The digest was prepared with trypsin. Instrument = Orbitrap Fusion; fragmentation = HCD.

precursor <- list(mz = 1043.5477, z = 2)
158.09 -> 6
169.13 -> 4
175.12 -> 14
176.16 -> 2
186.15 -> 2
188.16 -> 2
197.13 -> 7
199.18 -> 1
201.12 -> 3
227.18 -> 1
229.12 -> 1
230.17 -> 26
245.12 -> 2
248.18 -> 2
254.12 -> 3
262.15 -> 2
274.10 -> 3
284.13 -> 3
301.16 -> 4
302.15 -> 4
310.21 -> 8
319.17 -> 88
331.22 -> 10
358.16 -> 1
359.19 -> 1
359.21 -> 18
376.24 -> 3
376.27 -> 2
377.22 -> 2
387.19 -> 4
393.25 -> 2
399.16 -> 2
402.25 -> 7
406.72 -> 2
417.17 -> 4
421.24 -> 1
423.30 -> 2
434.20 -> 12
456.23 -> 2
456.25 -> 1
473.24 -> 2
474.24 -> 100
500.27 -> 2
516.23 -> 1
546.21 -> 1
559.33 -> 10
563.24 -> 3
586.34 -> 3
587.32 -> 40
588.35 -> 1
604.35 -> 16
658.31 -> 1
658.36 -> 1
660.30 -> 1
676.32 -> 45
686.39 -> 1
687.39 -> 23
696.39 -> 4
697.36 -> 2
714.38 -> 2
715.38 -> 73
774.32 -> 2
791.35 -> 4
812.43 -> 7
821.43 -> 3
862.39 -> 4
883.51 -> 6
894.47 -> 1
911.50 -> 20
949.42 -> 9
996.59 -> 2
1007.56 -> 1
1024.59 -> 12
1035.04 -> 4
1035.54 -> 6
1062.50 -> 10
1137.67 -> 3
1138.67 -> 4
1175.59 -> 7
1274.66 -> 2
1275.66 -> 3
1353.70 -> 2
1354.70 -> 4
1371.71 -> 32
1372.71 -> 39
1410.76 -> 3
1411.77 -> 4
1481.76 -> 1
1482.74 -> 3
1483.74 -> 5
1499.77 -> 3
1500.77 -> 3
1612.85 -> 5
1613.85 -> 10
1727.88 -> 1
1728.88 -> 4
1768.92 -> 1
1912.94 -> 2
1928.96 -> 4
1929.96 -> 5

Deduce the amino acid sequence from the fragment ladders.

With m/z 1043.5477 and charge 2+, the precursor has a neutral mass of 2085.081 Da.

For the y series, read from the C-terminus and start from water plus a proton (19.018):
y1 175.12: +156.10 = R
y2 262.15: +87.03 = S
y3 319.17: +57.02 = G
y4 434.20: +115.03 = D
y5 563.24: +129.04 = E
y6 676.32: +113.08 = L/I
y7 791.35: +115.03 = D
y8 862.39: +71.04 = A
y9 949.42: +87.03 = S
y10 1062.50: +113.08 = L/I
y11 1175.59: +113.09 = L/I
y12 1274.66: +99.07 = V
y13 1371.71: +97.05 = P
y14 1499.77: +128.06 = Q
y15 1612.85: +113.08 = L/I
y16 1727.88: +115.03 = D
Beyond the last y ion, up to the whole peptide (MH+): 358.21 = E with the terminal +229.16

b ions, from the N-terminus, starting at a proton (1.007):
b1 359.21: +358.20 = E with the terminal +229.16
b2 474.24: +115.03 = D
b3 587.32: +113.08 = L/I
b4 715.38: +128.06 = Q
b5 812.43: +97.05 = P
b6 911.50: +99.07 = V
b7 1024.59: +113.09 = L/I
b8 1137.67: +113.08 = L/I
b 1410.76: +273.09 = an unresolved gap

So the match is [+229.1629]-EDLQPVIISADIEDGSR, and its mass works out to 2085.079 Da. The ladders do not distinguish L from I.

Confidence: very high
Identified fragments:
| m/z | ion |
|---|---|
| 175.12 | y(1) |
| 262.15 | y(2) |
| 319.17 | y(3) |
| 434.20 | y(4) |
| 563.24 | y(5) |
| 676.32 | y(6) |
| 791.35 | y(7) |
| 862.39 | y(8) |
| 949.42 | y(9) |
| 1062.50 | y(10) |
| 1175.59 | y(11) |
| 1274.66 | y(12) |
| 1371.71 | y(13) |
| 1499.77 | y(14) |
| 1612.85 | y(15) |
| 1727.88 | y(16) |
| 359.21 | b(1) |
| 474.24 | b(2) |
| 587.32 | b(3) |
| 715.38 | b(4) |
| 812.43 | b(5) |
| 911.50 | b(6) |
| 1024.59 | b(7) |
| 1137.67 | b(8) |
| 1410.76 | b(11) |
| 158.09 | y(1)-NH3 |
| 245.12 | y(2)-NH3 |
| 301.16 | y(3)-H2O |
| 302.15 | y(3)-NH3 |
| 417.17 | y(4)-NH3 |
| 546.21 | y(5)-NH3 |
| 658.31 | y(6)-H2O |
| 774.32 | y(7)-NH3 |
| 1353.70 | y(13)-H2O |
| 1481.76 | y(14)-H2O |
| 1482.74 | y(14)-NH3 |
| 456.23 | b(2)-H2O |
| 697.36 | b(4)-H2O |
| 894.47 | b(6)-NH3 |
| 1007.56 | b(7)-NH3 |
| 331.22 | a(1) |
| 559.33 | a(3) |
| 687.39 | a(4) |
| 883.51 | a(6) |
| 996.59 | a(7) |
| 1035.04 | parent-NH3++ |
| 169.13 | internal-PV-CO |
| 197.13 | internal-PV |
| 199.18 | internal-II-CO |
| 201.12 | internal-IS |
| 227.18 | internal-II |
| 229.12 | internal-DL |
| 274.10 | internal-SAD |
| 310.21 | internal-PVI |
| 358.16 | internal-DIE |
| 387.19 | internal-ISAD |
| 423.30 | internal-PVII |
| 230.17 | tag ion |
| 1035.54 | parent-NH3++ 13C |
| 1138.67 | b(8) 13C |
| 1275.66 | y(12) 13C |
| 1372.71 | y(13) 13C |
| 1411.77 | b(11) 13C |
| 1483.74 | y(14)-NH3 13C |
| 1500.77 | y(14) 13C |